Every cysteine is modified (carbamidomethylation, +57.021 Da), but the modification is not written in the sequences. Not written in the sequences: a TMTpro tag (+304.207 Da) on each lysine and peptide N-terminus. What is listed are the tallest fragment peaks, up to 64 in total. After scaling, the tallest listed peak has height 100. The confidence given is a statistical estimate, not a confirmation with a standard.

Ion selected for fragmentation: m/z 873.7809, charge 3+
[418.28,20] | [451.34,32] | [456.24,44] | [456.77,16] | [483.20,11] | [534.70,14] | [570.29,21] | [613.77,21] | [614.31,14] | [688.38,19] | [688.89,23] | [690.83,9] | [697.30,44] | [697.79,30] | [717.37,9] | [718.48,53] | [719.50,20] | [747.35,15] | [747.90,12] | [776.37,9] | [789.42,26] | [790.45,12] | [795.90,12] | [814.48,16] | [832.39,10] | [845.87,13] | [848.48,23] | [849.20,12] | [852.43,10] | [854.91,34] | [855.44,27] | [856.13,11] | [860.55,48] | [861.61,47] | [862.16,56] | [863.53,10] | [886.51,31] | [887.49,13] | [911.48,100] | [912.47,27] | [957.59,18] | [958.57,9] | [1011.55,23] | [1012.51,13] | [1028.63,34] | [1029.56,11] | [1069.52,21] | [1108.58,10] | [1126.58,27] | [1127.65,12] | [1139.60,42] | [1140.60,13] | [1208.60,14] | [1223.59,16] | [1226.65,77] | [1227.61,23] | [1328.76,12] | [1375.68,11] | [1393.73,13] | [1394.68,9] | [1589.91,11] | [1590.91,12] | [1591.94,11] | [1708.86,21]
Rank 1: DDLSLYGASPGLGGTPPSQNNVR, 99%
Modifications: only the fixed ones | Chemical formula: C106[13C]7H180N30[15N]2O39 | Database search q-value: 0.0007 | Organism: Homo sapiens | Precursor neutral mass: 2618.321 Da
Annotated peaks: 456.24 y8(2+), 688.38 y14-18(2+), 690.83 b11(2+), 697.30 y14(2+), 717.37 y6, 747.35 b12(2+), 776.37 y16(2+) or b13(2+), 814.48 y7, 848.48 b5, 854.91 b15(2+), 886.51 y18(2+), 911.48 y8, 912.47 y8 iso1, 1011.55 b6, 1012.51 y9, 1069.52 y10, 1126.58 y11, 1127.65 y11 iso1, 1139.60 b8, 1140.60 b8 iso1, 1208.60 b9-18, 1223.59 b22(2+), 1226.65 b9, 1227.61 b9 iso1, 1375.68 y14-18, 1393.73 y14, 1394.68 y14 iso1, 1708.86 b15

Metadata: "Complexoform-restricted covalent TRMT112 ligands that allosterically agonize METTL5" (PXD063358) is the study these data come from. The biological source of the sample is Homo sapiens. Conditions of this sample: strain: Ramos; material: cells; extract: streptavidin enrichment of probe-labelled proteins (protein-directed ABPP); method: TMT multiplex, MS3, Orbitrap; multiplexed conditions: DMSO or competitors FWG-1A, FWG-1B, FWG-2A, FWG-2B (50 µM, 3 h) followed by alkyne probes FWG-3A, FWG-3B, FWG-4A, FWG-4B (10 µM, 1 h); fraction: 06. Proteolysis: trypsin. Fragmentation = CID. Expect fragment mass errors of up to 0.5 m/z.